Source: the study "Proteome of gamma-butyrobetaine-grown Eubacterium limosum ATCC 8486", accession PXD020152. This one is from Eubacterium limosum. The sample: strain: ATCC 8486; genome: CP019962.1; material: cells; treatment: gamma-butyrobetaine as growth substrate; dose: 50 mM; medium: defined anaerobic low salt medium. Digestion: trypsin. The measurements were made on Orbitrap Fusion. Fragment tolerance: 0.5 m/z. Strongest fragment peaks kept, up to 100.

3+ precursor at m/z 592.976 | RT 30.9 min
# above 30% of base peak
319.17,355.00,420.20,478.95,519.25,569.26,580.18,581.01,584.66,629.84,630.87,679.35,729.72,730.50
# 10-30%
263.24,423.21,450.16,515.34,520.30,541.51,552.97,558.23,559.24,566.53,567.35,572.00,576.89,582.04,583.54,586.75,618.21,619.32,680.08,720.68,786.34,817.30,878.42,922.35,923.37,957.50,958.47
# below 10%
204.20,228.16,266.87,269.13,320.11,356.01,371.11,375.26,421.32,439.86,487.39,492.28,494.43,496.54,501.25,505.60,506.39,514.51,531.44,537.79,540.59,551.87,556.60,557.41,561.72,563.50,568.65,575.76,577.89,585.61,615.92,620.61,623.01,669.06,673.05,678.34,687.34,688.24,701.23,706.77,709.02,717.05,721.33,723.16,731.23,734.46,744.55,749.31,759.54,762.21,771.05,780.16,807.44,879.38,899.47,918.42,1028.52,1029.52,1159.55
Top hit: KIDSNEVLEMVVTN(deam)GK
Confidence: high, 98%
Formula: C75H129N19O28S | Matched intensity: 34% | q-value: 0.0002 | Neutral mass: 1775.906 Da
Peak assignments: {"729.72": "b13^2", "679.35": "b12^2", "629.84": "b11^2", "519.25": "y5", "319.17": "y3", "580.18": "b10^2", "420.20": "y4", "618.21": "y6", "558.23": "b5", "520.30": "y5 isotope", "878.42": "y8", "786.34": "b7", "450.16": "b8^2", "619.32": "y6 isotope", "439.86": "y8^2", "421.32": "y4 isotope", "687.34": "b6", "501.25": "y5-H2O", "204.20": "y2", "749.31": "y7", "1028.52": "b9", "1159.55": "b10", "879.38": "y8 isotope", "899.47": "b8"}